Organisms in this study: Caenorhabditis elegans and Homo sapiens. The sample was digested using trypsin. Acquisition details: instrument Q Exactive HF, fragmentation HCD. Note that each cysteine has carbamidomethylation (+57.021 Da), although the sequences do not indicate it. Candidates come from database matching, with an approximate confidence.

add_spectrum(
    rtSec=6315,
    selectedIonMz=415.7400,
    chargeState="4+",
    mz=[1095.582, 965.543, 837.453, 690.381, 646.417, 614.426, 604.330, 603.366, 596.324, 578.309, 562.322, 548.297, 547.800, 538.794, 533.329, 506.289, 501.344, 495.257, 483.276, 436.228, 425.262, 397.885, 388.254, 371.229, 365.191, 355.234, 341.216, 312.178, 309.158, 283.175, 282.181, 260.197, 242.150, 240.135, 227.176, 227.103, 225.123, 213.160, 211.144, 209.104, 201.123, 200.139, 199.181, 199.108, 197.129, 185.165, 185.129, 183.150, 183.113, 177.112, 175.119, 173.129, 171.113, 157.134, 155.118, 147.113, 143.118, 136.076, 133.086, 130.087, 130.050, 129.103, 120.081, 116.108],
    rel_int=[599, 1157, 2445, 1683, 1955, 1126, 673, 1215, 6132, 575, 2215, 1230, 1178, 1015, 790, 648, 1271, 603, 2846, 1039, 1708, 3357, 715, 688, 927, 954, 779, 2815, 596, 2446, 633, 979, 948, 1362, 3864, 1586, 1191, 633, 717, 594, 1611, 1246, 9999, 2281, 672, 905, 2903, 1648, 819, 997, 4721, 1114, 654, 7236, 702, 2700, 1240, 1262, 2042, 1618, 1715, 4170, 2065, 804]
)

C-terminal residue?
R = arginine.

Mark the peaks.
596.324 (y9++); 175.119 (y1); 397.885 (y9+++); 483.276 (y7++); 312.178 (y2); 837.453 (y6); 562.322 (y4); 120.081 (imm F); 130.050 (b1); 425.262 (y3); 690.381 (y5); 548.297 (y8++ isotope); 225.123 (b2-H2O); 547.800 (y8++); 965.543 (y7); 538.794 (y8-H2O++)

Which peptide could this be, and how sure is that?
* (ac)-SLIIPEKFQHIHR: 99%